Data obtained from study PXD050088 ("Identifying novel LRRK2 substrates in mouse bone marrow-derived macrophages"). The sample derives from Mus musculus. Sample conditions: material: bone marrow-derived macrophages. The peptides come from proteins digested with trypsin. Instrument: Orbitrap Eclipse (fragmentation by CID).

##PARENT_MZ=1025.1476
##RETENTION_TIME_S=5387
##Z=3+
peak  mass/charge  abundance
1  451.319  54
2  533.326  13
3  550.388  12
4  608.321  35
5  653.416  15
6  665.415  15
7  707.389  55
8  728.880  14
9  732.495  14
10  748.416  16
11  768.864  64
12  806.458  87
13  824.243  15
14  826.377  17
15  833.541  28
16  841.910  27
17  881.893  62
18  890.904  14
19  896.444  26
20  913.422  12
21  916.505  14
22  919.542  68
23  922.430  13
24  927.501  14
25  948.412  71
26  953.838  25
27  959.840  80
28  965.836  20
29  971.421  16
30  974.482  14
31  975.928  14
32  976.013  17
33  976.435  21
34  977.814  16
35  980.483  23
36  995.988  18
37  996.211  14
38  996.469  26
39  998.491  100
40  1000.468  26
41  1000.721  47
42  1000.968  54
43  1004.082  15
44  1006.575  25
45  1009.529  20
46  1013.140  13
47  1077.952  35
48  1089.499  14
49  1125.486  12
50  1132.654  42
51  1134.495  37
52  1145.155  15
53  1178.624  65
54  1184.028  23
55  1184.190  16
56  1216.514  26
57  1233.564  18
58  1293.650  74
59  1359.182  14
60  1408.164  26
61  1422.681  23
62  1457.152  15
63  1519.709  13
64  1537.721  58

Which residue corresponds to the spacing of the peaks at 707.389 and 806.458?
The gap amounts to 99.069; the matching residue is valine (V) at residue mass 99.068.

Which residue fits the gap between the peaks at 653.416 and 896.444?
The difference is 243.028, which corresponds to tyrosine (Y) with phosphorylation, residue mass 243.030.

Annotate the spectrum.
451.319 y1 +K[TMTpro] | 653.416 y3 +TT | 896.444 y4 +Y[Phospho] | 1009.529 y5 +I | 768.864 y8(2+) +Y[Phospho]QR | 826.377 y9(2+) +D | 890.904 y10(2+) +E | 948.412 y11(2+) +D | 1077.952 y14(2+) +SGD | 1134.495 y15(2+) +L | 1184.028 y16(2+) +V | 1233.564 y17(2+) +V | 608.321 b3 +[TMTpro]-SSE | 707.389 b4 +V | 806.458 b5 +V | 919.542 b6 +L | 1006.575 b7 +S | 1178.624 b9 +GD | 1293.650 b10 +D | 1422.681 b11 +E | 1537.721 b12 +D | 1089.499 b16(2+) | 881.893 y10-H2O(2+) | 1125.486 y15-H2O(2+) | 1519.709 b12-H2O

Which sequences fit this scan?
[TMTpro]-SSEVVLSGDDEDY[Phospho]QRIY[Phospho]TTK[TMTpro] (secure, 98%)

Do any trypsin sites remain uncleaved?
The missed-cleavage count is 1, with no cut after R15.

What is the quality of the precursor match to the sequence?
By calculation the m/z is 1025.1482, which means an error of -0.6 ppm.

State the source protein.
AHNAK nucleoprotein (Ahnak, E9Q616), residues 110 to 129.

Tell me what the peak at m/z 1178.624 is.
m/z: 1178.624 | Ion: b9 | Description: the first 9 residues (SSEVVLSGD), charge 1+